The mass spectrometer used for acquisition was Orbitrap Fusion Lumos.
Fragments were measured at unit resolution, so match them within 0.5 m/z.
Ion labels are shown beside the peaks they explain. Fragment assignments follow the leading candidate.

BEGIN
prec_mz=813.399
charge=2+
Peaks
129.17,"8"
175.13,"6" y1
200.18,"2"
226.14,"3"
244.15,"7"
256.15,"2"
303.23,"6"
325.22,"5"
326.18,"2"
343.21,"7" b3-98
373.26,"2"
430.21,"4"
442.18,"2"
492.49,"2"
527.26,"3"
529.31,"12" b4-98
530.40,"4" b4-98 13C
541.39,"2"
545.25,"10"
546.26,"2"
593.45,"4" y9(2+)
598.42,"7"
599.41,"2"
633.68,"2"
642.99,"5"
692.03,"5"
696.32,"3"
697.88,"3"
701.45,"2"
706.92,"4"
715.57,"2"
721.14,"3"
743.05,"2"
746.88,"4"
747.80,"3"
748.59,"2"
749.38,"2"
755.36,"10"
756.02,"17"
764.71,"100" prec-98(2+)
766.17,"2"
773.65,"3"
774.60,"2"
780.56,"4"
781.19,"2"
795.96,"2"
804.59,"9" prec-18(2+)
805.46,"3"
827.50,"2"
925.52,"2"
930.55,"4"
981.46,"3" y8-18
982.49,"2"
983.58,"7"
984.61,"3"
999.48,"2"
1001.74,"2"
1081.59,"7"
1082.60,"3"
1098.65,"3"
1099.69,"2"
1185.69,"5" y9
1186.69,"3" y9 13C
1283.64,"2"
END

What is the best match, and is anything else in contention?
KMT[Phospho]WNQLLQLDR
Confidence: very high, 98%
Other contenders: none in contention

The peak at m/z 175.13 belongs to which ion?
The ion y1 gives the peak at m/z 175.13; it corresponds to the last residue (R), charge 1+.

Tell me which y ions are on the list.
y1 and y9.

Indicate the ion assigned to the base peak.
m/z 764.71, ion prec-98(2+), the whole peptide after loss of phosphoric acid.